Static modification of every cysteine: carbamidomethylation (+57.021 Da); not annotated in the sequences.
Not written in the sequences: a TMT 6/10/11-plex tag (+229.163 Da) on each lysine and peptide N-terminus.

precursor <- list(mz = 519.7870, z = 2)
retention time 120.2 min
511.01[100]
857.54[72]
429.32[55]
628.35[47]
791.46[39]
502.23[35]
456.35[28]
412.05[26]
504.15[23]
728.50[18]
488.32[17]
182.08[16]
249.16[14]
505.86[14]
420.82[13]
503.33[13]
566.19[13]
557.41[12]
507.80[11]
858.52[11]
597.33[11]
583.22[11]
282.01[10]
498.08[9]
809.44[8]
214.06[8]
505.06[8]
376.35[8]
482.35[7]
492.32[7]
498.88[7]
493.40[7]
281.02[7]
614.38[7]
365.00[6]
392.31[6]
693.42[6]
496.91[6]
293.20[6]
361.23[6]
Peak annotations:
182.08 → y1
583.22 → y5
456.35 → b2
557.41 → b3
614.38 → b4
728.50 → b5
857.54 → b6
293.20 → y2-H2O
566.19 → y5-NH3
511.01 → precursor-H2O 2+
858.52 → b6 isotope
Putative IDs:
  LITGNEY - 98%
Modified residues: only the fixed ones
Chemical formula: C44[13C]4H76N9[15N]O15
Theoretical neutral mass: 1037.5596 Da
Cleavages seen: 5 of 6
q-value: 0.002
Protein match: Titin (Ttn, A2ASS6)
Location: 29905-29911
Stretches of unproven order: L1-I2

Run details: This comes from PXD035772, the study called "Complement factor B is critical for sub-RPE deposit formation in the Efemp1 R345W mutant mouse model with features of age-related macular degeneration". Sample species: Mus musculus. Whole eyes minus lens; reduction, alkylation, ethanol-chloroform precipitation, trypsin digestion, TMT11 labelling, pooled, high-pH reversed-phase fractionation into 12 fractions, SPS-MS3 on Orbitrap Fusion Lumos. The digest was prepared with trypsin. Fragmentation was carried out by CID, with Orbitrap Fusion Lumos as the instrument. Fragments were measured at unit resolution, so match them within 0.5 m/z.